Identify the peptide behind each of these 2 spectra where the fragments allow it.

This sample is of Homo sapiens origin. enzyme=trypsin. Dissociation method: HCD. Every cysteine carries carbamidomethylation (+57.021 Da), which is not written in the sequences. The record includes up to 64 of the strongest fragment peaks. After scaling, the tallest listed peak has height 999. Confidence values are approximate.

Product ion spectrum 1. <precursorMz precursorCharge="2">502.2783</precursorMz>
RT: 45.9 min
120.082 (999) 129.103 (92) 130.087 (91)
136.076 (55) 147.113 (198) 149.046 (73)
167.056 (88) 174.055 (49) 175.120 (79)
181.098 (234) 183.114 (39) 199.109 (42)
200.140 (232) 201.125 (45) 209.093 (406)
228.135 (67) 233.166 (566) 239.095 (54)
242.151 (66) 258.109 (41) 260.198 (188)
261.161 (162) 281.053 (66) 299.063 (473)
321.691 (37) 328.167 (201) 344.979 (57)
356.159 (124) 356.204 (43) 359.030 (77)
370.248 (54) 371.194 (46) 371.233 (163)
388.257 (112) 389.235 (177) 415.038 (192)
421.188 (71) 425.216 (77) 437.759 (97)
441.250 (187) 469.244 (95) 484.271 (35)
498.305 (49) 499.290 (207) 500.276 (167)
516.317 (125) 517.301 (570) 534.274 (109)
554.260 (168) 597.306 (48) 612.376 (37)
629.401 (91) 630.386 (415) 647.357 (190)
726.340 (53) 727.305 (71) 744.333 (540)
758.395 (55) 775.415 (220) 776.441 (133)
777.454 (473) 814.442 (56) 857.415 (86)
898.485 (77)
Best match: EPFLQ(deam)QLK
Confidence: likely, 70%
Close rivals: EPFLQQ(deam)LK, long shot, 30%
Too few site-determining ions to place the modification firmly.
Ions assigned, assuming the first: 147.113 is y1; 260.198 is y2; 388.257 is y3; 517.301 is y4; 630.386 is y5; 777.454 is y6; 389.235 is y6++; 437.759 is y7++; 129.103 is y1-H2O; 130.087 is y1-NH3; 370.248 is y3-H2O; 371.233 is y3-NH3; 499.290 is y4-H2O; 500.276 is y4-NH3; 209.093 is b2-H2O; 356.159 is b3-H2O; 469.244 is b4-H2O; 199.109 is a2; 233.166 is int. FL-CO; 242.151 is int. QL; 258.109 is int. Q(deam)Q; 261.161 is int. FL; 371.194 is int. LQ(deam)Q; 120.082 is Imm-F

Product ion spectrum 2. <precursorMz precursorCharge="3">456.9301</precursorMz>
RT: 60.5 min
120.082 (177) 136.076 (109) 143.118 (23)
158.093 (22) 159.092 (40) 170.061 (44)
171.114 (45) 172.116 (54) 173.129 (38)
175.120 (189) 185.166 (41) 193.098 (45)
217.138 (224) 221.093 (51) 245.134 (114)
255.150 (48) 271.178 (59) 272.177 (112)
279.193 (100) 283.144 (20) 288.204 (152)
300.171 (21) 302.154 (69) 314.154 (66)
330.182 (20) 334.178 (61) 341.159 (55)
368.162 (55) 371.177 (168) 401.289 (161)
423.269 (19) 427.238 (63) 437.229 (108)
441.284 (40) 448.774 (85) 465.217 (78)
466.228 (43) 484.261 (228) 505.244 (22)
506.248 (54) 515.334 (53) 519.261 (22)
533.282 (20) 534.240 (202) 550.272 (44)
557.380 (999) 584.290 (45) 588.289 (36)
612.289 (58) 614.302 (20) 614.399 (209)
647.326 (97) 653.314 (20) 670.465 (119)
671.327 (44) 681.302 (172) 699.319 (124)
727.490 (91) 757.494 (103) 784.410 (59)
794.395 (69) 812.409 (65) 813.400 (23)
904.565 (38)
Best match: MLGYFSLVGLLR
Confidence: near certain, 99%
Close rivals: none
Ions assigned: 175.120 is y1; 288.204 is y2; 401.289 is y3; 557.380 is y5; 279.193 is y5++; 670.465 is y6; 757.494 is y7; 904.565 is y8; 245.134 is b2; 302.154 is b3; 465.217 is b4; 612.289 is b5; 699.319 is b6; 812.409 is b7; 158.093 is y1-NH3; 271.178 is y2-NH3; 441.284 is y4-NH3; 681.302 is b6-H2O; 794.395 is b7-H2O; 217.138 is a2; 584.290 is a5; 671.327 is a6; 784.410 is a7; 143.118 is int. LG-CO; 171.114 is int. LG; 193.098 is int. GY-CO; 221.093 is int. GY; 334.178 is int. LGY; 368.162 is int. GYF; 120.082 is Imm-F; 136.076 is Imm-Y